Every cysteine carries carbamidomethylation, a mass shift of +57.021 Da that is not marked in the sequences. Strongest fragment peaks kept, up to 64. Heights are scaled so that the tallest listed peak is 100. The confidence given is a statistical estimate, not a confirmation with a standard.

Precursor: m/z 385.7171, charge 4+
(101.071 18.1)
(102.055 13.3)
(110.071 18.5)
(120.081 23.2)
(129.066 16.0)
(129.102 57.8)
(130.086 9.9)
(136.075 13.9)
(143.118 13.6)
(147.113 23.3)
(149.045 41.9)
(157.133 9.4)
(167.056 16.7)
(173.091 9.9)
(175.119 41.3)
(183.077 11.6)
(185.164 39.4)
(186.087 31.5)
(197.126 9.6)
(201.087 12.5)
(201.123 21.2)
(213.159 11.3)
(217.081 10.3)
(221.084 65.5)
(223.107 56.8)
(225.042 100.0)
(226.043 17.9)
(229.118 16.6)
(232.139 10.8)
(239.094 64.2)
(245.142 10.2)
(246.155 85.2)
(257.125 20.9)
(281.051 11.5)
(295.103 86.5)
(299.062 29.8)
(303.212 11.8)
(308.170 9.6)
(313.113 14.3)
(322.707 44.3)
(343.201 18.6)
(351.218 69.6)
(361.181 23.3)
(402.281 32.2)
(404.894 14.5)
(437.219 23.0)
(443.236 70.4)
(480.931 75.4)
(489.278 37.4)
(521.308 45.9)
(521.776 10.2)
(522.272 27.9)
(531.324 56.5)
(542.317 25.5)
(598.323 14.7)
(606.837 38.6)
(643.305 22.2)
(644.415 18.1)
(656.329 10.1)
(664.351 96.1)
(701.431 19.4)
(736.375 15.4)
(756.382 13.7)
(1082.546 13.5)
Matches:
#1 VLDELREPVKDAR 99%
Modified residues: none; Monoisotopic mass: 1538.8417 Da; Mass error: -1.5 ppm; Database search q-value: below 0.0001; Neutral mass: 1538.839 Da
Peak identities:
m/z 102.055: imm(E)
m/z 175.119: y1
m/z 185.164: a2
m/z 213.159: b2
m/z 245.142: y4^2
m/z 246.155: y2
m/z 343.201: y6^2
m/z 361.181: y3
m/z 404.894: y10^3
m/z 443.236: y11^3
m/z 480.931: y12^3
m/z 489.278: y4
m/z 542.317: y9^2
m/z 598.323: y10-NH3^2
m/z 606.837: y10^2
m/z 664.351: y11^2

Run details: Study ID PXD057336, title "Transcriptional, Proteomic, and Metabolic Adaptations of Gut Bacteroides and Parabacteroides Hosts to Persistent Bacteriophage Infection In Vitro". The digest was prepared with trypsin. Note that the data were acquired on Orbitrap Exploris 480 with HCD fragmentation.